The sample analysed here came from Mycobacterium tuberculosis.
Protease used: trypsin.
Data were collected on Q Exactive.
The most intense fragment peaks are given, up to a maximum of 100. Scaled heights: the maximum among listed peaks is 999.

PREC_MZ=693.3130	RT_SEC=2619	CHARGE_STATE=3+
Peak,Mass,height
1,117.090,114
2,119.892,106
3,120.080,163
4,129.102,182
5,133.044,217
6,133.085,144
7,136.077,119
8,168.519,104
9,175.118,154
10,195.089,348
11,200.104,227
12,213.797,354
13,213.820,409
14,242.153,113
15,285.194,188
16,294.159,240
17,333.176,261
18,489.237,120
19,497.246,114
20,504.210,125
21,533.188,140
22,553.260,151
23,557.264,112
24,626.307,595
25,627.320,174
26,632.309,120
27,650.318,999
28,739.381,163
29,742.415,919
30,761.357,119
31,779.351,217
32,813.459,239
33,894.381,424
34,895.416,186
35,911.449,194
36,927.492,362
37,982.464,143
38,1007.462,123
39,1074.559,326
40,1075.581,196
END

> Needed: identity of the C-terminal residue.
Lysine, K.

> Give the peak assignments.
333.176 [y3 +GEK], 553.260 [y5 +GY], 650.318 [y6 +P], 779.351 [y7 +E], 894.381 [y8 +D], 1007.462 [y9 +L], 195.089 [b2 +GH], 294.159 [b3 +V], 626.307 [b6 +FNA], 739.381 [b7 +L], 911.449 [b9 +GD], 129.102 [y1-H2O], 632.309 [y6-H2O], 761.357 [y7-H2O], 504.210 [internal PGYGE], 120.080 [imm. F], 133.044 [imm. C(cam)], 136.077 [imm. Y]

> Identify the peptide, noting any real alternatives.
#1 GHVFNALGDC[Carbamidomethyl]LDEPGYGEK, firm
Probable second peptide in the scan: AAGLFNAPASQLAR, 2+, precursor 693.88. Ions: 175.118 [y1], 200.104 [b3], 742.415 [y7], 813.459 [y8], 927.492 [y9], 1074.559 [y10]